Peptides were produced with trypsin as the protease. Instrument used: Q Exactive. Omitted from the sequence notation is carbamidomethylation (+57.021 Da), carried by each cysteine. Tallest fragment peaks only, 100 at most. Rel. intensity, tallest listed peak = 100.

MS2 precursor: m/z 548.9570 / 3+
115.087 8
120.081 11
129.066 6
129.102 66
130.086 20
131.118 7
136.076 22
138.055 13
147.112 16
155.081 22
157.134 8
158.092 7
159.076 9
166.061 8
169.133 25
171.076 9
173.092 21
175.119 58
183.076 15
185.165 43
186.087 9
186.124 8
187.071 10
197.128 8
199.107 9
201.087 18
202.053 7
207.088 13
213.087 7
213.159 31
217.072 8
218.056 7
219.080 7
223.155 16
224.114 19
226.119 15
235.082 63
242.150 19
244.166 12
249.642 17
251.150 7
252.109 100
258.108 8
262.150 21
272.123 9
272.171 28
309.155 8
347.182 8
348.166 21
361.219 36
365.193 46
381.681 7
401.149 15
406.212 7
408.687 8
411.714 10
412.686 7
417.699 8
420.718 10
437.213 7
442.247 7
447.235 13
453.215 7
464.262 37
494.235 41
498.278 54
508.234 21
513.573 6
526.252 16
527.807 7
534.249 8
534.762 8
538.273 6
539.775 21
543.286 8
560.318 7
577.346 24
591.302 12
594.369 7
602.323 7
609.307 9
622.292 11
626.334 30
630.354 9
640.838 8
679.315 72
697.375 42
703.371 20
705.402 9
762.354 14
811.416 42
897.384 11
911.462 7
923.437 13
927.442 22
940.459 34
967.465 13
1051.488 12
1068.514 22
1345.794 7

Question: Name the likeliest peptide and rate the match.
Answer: NHIVLQENAQHVSR
Chance of being right: 0.99

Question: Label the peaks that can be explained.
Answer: 158.092 y1-NH3, 175.119 y1, 185.165 internal IV-CO, 186.087 internal NA, 213.159 internal IV, 223.155 internal HI-CO, 224.114 a2, 235.082 b2-NH3, 242.150 internal LQ, 249.642 y4^2+, 251.150 internal HI, 252.109 b2, 258.108 internal QE, 262.150 y2, 347.182 b3-H2O, 348.166 b3-NH3, 361.219 y3, 365.193 b3, 406.212 y7^2+, 447.235 b4-NH3, 464.262 b4, 498.278 y4, 526.252 y9-NH3^2+, 534.762 y9^2+, 543.286 prec-NH3^3+, 560.318 b5-NH3, 577.346 b5, 591.302 y10^2+, 609.307 y5-NH3, 626.334 y5, 640.838 y11^2+, 697.375 y6, 705.402 b6, 811.416 y7, 923.437 y8-NH3, 940.459 y8, 1051.488 y9-NH3, 1068.514 y9

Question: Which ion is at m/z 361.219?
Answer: m/z 361.219, ion y3, the last 3 residues (VSR), charge 1+.